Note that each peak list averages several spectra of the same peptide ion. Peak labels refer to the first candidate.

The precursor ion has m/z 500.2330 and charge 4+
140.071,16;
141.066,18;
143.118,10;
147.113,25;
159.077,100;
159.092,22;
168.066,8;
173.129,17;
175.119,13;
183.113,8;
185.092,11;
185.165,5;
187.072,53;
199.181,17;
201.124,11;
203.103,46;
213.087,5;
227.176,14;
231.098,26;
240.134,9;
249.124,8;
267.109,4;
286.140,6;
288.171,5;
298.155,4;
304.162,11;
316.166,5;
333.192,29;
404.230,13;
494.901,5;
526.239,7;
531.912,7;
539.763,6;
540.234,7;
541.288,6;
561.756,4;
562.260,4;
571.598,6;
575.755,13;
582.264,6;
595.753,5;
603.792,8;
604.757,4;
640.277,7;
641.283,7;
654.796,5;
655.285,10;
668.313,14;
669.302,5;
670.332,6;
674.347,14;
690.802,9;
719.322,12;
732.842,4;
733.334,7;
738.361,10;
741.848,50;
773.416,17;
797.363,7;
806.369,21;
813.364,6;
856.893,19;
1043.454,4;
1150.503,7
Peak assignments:
  159.077 a2
  187.072 b2
  741.848 y11^2
  203.103 internal-TE-CO
  333.192 y2
  231.098 internal-TE
  147.113 y1
  159.092 imm. W
  806.369 y12^2
  856.893 y13^2
  173.129 internal-VT-CO
  668.313 y10^2
  404.230 y3
  201.124 internal-VT
  603.792 y9^2
  183.113 internal-VT-H2O
  733.334 y11-NH3^2
  797.363 y12-H2O^2
  539.763 y8^2
  286.140 b3
  670.332 y5
  541.288 y4
  571.598 y13^3
  316.166 y2-NH3
  494.901 y11^3
  213.087 internal-TE-H2O
  732.842 y11-H2O^2
  267.109 internal-EH
Match: DAVTEFEQHRDEHAWK (99%)
Monoisotopic mass: 1996.9028 Da | Explained intensity: 62% | Cleavages seen: 12 of 15 | Species: Escherichia coli | Residues whose order the peaks leave open: D1-A2, H9-D11

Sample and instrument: The origin of the sample is Escherichia coli. Dissociation method: HCD.